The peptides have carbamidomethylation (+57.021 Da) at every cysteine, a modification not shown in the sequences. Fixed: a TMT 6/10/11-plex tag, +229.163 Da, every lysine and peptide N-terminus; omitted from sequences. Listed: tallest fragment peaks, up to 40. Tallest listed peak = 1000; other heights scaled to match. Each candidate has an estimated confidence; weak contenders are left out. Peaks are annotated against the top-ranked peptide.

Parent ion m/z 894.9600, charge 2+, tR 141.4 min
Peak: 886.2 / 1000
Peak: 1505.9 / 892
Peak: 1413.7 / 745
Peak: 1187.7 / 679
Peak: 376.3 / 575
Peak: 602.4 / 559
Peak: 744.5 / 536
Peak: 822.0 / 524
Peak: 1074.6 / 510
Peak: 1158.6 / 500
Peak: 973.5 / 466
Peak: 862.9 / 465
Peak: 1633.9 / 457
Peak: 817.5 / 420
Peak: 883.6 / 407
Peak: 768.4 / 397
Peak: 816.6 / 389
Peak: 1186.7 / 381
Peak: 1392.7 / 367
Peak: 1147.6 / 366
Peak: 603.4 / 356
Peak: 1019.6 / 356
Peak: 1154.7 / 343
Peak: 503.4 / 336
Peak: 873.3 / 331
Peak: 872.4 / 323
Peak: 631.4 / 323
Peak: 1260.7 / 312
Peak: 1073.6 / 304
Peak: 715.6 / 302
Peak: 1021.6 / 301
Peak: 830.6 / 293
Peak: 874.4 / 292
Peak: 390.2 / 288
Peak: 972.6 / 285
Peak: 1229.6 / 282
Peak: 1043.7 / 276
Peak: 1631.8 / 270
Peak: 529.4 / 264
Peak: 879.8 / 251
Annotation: 886.2 [parent-H2O++]; 1505.9 [b11]; 744.5 [b5]; 822.0 [b12++]; 1158.6 [y9]; 1392.7 [b10]; 503.4 [b3]; 631.4 [y5 or b4]; 1229.6 [b9]; 1043.7 [b7]
Top hit: ESGQLWLDAYLHQ (secure, 99%)
Formula: C79[13C]4H122N19[15N]O24 | Monoisotopic mass: 1787.9045 Da | Mass error: +0.5 ppm | Explained intensity: 30% | Backbone bonds with an ion: 8 of 12 | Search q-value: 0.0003 | Measured neutral mass: 1787.905 Da | Order not shown by the fragments: E1-G3, W6-L7, D8-A9

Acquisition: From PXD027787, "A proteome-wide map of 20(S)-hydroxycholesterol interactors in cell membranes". organism=Mus musculus. The digesting enzyme was trypsin. Fragmentation: CID. Expect fragment mass errors of up to 0.5 m/z.